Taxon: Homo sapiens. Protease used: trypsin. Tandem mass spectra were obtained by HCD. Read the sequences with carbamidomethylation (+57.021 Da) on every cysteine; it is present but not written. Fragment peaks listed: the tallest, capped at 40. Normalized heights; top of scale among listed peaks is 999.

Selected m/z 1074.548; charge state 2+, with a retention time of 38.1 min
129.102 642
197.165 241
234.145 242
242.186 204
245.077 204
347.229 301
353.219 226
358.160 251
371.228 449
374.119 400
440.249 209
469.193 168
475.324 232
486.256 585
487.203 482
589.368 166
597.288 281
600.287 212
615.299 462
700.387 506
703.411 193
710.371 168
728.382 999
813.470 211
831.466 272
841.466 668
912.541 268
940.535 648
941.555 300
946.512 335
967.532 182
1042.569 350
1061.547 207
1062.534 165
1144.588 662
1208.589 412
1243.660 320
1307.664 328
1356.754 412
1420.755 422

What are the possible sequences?
KLEDEILVM(ox)DDQNNKLSK (0.99)

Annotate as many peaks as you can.
129.10,y1-H2O
234.15,y2
242.19,b2
245.08,int(ED)
347.23,y3
353.22,b3-H2O
358.16,int(LED)
371.23,b3
374.12,int(EDE)
475.32,y4
486.26,b4
487.20,int(LEDE)
589.37,y5
597.29,b5-H2O
615.30,b5
700.39,a6
703.41,y6
710.37,b6-H2O
728.38,b6
813.47,a7
831.47,y7
841.47,b7
912.54,a8
940.54,b8

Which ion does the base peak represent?
That peak, m/z 728.382, is b6: the first 6 residues (KLEDEI), charge 1+.

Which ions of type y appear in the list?
y2, y3, y4, y5, y6 and y7.